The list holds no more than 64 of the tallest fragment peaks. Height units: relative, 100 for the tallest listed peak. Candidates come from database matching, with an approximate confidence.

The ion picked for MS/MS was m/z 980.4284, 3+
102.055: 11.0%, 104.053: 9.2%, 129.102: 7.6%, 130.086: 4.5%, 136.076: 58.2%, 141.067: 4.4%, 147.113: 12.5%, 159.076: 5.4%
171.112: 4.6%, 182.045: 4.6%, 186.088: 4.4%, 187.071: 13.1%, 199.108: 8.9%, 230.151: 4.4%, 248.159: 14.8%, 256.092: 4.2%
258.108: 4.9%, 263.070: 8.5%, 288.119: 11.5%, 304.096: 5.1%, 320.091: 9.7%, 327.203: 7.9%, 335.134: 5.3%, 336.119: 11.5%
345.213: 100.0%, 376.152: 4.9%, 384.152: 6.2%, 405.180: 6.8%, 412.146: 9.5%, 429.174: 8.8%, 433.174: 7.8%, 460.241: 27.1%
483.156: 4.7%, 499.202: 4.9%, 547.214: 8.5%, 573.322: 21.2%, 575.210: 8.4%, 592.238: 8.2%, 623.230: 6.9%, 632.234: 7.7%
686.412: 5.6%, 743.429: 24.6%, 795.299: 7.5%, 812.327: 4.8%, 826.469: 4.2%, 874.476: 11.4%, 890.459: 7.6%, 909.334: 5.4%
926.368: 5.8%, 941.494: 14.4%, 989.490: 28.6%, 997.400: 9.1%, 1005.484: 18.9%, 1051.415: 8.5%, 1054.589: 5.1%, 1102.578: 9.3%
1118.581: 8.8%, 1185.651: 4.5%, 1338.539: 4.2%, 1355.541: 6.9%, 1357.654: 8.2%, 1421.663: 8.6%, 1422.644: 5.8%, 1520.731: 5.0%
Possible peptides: {"AGEGNYGYNAATGEYGDM[+15.9949]IDMGILDPTK": 0.65, "AGEGNYGYNAATGEYGDMIDM[+15.9949]GILDPTK": 0.30}
Organism: Vibrio anguillarum
Observed mass: 2938.263 Da
Marked peaks, taking the likeliest candidate: 147.113 y(1), 248.159 y(2), 345.213 y(3), 460.241 y(4), 573.322 y(5), 686.412 y(6), 743.429 y(7), 874.476 y(8), 989.490 y(9), 1102.578 y(10), 1421.663 y(13), 258.108 b(3), 429.174 b(5), 592.238 b(6), 812.327 b(8), 926.368 b(9), 997.400 b(10), 1355.541 b(14), 129.102 y(1)-H2O, 130.086 y(1)-NH3, 230.151 y(2)-H2O, 327.203 y(3)-H2O, 1520.731 y(14)-CH4SO, 412.146 b(5)-NH3, 575.210 b(6)-NH3, 632.234 b(7)-NH3, 795.299 b(8)-NH3, 909.334 b(9)-NH3, 1051.415 b(11)-NH3, 1338.539 b(14)-NH3, 141.067 internal TG-H2O, 159.076 internal TG, 171.112 internal GI, 186.088 internal NA, 187.071 internal GE, 199.108 internal PT, 263.070 internal DM[+15.9949], 288.119 internal TGE, 304.096 internal DMG, 320.091 internal GDM[+15.9949], 335.134 internal GNY, 336.119 internal YGD, 376.152 internal DM[+15.9949]I, 384.152 internal YGY, 433.174 internal GDM[+15.9949]I, 483.156 internal YGDM[+15.9949], 102.055 E immonium, 104.053 M immonium, 136.076 Y immonium

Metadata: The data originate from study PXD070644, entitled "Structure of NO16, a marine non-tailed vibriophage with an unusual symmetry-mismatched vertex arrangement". Species in the dataset: Vibrio anguillarum and Elsinorevirus NO16. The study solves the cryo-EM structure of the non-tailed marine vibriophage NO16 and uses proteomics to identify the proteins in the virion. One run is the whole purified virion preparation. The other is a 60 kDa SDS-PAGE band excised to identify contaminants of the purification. Cleavage enzyme: trypsin. Data were collected with HCD fragmentation on Orbitrap Exploris 240.